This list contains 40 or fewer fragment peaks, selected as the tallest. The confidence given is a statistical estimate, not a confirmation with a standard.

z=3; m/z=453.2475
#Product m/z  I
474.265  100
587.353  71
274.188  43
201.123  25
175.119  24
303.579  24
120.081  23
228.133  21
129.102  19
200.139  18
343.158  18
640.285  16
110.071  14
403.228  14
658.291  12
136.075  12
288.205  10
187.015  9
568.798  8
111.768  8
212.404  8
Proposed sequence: NLDLDSIIAEVR - 0.99
Chemical formula: C58H100N16O21 | Monoisotopic mass: 1356.7249 Da | Mass error: -3.1 ppm | Source protein: KRT4 protein (KRT4, A4IFP2) | Residues: 311-322
Peak assignments:
175.119 → y1
274.188 → y2
403.228 → y3
474.265 → y4
587.353 → y5
228.133 → b2
343.158 → b3
658.291 → b6
640.285 → b6-18
200.139 → a2
201.123 → int. SI

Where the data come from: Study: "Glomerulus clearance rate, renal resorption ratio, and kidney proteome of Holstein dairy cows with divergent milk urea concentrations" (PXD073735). The sample under study is from Bos taurus. Digestion protease: trypsin. These spectra were measured on Q Exactive HF.